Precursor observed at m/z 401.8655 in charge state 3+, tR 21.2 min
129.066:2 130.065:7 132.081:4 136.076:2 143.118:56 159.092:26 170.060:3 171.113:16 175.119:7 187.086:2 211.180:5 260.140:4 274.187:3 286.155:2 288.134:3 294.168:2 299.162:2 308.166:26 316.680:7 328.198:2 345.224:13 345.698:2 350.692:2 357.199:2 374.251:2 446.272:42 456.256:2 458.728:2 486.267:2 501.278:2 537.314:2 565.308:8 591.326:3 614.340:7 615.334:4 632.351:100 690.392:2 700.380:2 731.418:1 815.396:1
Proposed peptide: TWTDYYAKR (confidence 0.90)
Molecular formula: C56H78N14O16
Matched intensity: 14%
Backbone bonds with an ion: 6 of 8
From protein: Sulfatase (Amuc_1074, B2UR15)
Location: 295-303
Protein's organism: Akkermansia muciniphila
Neutral mass: 1202.575 Da
Peak assignments:
175.119: y1
374.251: y3
537.314: y4
700.380: y5
350.692: y5^2+
815.396: y6
458.728: y7^2+
288.134: b2
260.140: a2
136.076: immonium Y
159.092: immonium W

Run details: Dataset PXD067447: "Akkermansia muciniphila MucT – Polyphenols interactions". Sample source (organism): Akkermansia muciniphila ATCC BAA-835. The sample: strain: MucT (ATCC BAA-835); material: cells; medium: basal medium; treatment: vehicle control; time: 12 h. Protease for the digest: trypsin. Instrument = Orbitrap Exploris 480; fragmentation = HCD.